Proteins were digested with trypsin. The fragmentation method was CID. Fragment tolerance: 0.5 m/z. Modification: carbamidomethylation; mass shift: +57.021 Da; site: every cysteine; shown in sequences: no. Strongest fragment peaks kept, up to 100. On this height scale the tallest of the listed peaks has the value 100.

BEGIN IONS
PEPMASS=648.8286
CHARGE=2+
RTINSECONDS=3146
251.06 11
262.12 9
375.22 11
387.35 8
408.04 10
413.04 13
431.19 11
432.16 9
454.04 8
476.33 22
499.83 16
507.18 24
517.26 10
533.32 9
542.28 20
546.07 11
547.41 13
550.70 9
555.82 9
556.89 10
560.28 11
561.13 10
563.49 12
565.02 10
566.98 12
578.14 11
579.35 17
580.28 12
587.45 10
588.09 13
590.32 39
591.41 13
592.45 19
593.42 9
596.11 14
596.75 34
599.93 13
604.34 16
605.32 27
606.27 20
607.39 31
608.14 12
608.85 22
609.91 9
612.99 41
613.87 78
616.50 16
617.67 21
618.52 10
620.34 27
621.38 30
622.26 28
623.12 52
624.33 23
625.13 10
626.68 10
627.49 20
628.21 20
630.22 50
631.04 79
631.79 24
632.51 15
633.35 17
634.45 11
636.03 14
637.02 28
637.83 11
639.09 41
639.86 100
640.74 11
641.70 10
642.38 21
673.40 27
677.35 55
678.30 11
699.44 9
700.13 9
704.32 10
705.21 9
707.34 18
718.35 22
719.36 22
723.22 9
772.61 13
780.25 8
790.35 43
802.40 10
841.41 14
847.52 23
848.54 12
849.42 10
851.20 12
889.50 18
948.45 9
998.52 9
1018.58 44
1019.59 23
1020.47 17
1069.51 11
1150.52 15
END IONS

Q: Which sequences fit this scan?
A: FMEVISGTGDIK (99%)

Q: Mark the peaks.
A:
639.86,precursor-H2O++
677.35,y7
1018.58,y10
790.35,y8
590.32,y6
620.34,b5
507.18,b4
1019.59,y10 M+1
707.34,b6
889.50,y9
1150.52,b11
591.41,y6 M+1
375.22,y3
251.06,a2
678.30,y7 M+1
533.32,y5

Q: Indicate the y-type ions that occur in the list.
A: y3, y5, y6, y7, y8, y9 and y10.